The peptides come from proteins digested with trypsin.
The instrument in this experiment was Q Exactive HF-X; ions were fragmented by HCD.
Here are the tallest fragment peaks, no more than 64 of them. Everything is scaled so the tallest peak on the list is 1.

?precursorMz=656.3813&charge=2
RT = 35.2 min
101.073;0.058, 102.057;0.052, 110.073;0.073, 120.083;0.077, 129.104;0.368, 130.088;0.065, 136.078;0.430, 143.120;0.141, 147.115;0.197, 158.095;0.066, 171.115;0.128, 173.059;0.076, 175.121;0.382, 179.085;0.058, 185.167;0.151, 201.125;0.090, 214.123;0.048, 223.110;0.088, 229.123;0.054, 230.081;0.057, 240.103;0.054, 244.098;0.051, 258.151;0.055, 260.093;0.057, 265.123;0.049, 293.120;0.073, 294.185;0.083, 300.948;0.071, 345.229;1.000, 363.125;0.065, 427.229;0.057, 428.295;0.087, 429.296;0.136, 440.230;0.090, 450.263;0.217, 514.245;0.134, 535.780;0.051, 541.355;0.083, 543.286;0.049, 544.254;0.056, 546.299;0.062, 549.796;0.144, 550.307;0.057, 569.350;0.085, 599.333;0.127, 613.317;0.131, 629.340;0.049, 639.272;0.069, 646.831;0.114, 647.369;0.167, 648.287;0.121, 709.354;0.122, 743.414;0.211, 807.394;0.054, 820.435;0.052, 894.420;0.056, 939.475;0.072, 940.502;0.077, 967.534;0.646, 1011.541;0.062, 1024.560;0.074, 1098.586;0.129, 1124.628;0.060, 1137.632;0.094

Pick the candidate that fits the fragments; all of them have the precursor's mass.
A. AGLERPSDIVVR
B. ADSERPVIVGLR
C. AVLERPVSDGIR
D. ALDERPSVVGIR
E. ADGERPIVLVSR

C, namely AVLERPVSDGIR.

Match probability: 99%
Labelled peaks: 175.121 [y1] | 345.229 [y3] | 743.414 [y7] | 450.263 [y8++] | 171.115 [b2] | 569.350 [b5] | 967.534 [b9] | 1024.560 [b10] | 1137.632 [b11] | 158.095 [y1-NH3] | 629.340 [y6-NH3] | 1011.541 [y9-NH3] | 1124.628 [y10-NH3] | 143.120 [a2] | 541.355 [a5] | 173.059 [int DG] | 260.093 [int SDG] | 102.057 [E immonium]